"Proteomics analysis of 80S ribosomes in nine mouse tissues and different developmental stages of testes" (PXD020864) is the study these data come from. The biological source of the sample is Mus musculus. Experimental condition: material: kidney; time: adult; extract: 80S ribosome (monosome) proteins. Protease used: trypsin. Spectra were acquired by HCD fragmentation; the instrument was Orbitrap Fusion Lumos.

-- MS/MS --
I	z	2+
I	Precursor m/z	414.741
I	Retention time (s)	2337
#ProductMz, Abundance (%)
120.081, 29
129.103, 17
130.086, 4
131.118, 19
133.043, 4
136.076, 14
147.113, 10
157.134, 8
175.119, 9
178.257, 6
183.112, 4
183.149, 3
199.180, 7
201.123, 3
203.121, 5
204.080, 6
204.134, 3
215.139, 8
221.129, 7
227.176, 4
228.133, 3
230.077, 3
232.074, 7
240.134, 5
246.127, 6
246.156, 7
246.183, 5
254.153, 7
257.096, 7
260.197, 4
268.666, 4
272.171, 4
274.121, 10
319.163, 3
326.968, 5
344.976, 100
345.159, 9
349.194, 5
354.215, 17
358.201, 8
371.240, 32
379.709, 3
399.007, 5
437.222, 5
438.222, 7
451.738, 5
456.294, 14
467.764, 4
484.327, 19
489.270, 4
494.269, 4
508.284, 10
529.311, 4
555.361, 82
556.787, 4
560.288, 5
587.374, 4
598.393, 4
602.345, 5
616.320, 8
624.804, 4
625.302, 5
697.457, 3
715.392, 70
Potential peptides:
1. IC[Carbamidomethyl]AIPRV	tentative
Explained peaks:
imm. C(cam)	133.043
a2	246.127
b2	274.121
b3	345.159
y3-NH3	354.215
y6++	358.201
y3	371.240
y4	484.327
y5	555.361
y6	715.392